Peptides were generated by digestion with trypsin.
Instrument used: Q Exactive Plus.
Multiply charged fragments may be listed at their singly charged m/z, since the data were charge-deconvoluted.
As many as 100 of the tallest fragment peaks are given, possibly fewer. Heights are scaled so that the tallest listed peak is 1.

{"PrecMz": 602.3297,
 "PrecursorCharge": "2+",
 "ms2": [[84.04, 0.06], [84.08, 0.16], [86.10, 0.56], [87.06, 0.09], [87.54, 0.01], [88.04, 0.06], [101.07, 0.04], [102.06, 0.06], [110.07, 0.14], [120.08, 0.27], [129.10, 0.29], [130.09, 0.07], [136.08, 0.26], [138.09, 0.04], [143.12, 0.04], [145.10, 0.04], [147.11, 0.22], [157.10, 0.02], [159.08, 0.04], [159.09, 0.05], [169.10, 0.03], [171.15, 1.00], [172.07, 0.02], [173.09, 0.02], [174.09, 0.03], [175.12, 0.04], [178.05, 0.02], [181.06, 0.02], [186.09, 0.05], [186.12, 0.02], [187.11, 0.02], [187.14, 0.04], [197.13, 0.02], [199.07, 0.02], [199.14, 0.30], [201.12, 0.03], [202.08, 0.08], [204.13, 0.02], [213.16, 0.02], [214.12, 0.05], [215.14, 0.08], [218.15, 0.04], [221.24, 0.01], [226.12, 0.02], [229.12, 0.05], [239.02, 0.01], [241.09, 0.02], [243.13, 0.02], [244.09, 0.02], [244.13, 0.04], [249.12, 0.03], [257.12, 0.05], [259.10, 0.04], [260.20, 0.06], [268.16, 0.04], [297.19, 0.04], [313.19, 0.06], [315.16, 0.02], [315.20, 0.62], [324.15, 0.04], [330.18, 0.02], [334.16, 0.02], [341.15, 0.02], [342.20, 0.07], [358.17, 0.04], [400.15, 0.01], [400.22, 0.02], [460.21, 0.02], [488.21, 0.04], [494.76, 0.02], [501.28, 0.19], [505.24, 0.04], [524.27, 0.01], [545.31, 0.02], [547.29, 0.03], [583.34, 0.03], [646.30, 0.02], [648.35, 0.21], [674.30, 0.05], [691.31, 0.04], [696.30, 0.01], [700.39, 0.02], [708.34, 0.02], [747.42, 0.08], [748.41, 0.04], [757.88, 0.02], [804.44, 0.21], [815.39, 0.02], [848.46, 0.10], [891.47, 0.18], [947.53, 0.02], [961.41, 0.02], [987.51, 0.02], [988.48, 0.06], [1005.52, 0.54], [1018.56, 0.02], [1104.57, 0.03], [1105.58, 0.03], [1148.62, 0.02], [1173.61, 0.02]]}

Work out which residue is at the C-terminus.
Lysine, i.e. K.

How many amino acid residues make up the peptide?
Residues: 11.

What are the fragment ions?
171.15 a2, 315.20 y3, 1005.52 y9, 199.14 b2, 129.10 y1-H2O, 120.08 immonium F, 147.11 y1, 804.44 y7, 648.35 y5, 501.28 y4, 891.47 y8, 84.08 immonium K-NH3, 87.06 immonium N, 747.42 y6, 202.08 int. NS, 130.09 y1-NH3, 988.48 y9-NH3, 313.19 b3, 214.12 int. VN, 159.09 immonium W, 297.19 y3-H2O, 358.17 int. VNSG, 259.10 int. NSG, 218.15 y2, 244.13 int. SGV, 174.09 int. NS-CO, 201.12 y2-NH3, 169.10 int. PA, 157.10 int. GV, 334.16 int. FW, 987.51 y9-H2O, 241.09 int. NSG-H2O, 186.12 int. VN-CO, 226.12 int. SGV-H2O, 400.22 b4

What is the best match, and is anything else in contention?
VVNSGVFWPAK
Chance of being right: 99%

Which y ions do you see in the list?
y1, y2, y3, y4, y5, y6, y7, y8 and y9.

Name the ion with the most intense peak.
The m/z 171.15 peak is a2, meaning the first 2 residues (VV), charge 1+, minus CO.

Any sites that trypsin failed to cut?
There are none.

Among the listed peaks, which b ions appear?
b2, b3 and b4.